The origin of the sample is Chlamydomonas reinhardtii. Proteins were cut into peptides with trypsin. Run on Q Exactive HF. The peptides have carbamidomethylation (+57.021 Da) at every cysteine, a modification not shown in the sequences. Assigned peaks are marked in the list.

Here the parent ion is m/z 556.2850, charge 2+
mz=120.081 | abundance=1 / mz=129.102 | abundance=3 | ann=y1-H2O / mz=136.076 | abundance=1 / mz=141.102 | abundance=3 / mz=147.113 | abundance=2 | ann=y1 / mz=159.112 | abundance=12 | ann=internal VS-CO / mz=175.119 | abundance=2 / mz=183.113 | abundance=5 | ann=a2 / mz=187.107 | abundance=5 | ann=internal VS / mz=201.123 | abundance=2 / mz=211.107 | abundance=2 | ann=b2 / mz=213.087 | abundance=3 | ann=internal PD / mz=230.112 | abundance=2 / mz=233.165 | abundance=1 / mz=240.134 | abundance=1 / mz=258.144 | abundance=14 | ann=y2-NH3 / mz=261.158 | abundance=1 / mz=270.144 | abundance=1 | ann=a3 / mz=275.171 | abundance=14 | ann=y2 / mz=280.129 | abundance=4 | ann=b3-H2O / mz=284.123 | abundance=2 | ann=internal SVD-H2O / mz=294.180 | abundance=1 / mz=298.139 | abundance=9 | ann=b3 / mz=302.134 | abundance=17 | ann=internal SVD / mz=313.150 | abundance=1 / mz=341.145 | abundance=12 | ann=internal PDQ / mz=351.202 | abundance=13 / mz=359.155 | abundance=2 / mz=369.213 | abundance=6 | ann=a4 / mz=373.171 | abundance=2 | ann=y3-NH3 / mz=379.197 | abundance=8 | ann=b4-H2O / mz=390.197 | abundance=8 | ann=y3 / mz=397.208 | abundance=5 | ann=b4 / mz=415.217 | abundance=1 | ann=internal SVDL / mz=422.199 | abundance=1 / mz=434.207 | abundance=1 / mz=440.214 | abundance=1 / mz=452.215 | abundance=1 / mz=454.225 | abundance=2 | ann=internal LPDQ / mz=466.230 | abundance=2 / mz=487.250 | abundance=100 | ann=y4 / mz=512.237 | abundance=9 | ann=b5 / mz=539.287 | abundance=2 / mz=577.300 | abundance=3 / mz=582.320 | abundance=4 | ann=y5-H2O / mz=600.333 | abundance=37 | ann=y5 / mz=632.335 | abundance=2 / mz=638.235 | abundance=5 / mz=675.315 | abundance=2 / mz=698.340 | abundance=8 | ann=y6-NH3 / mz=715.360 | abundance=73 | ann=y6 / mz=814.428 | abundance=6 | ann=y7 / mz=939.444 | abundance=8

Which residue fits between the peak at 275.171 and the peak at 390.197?
Difference 115.026, in line with aspartate (D) (residue mass 115.027).

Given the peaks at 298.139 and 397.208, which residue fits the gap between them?
The observed gap, 99.069, agrees with the residue mass of valine (V), 99.068.

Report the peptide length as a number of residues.
A total of 10 residues.

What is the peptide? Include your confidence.
[Gln->pyro-Glu]-QVSVDLPDQK
Confidence in the match: confident

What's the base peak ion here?
m/z 487.250 = y4; the last 4 residues (PDQK), charge 1+.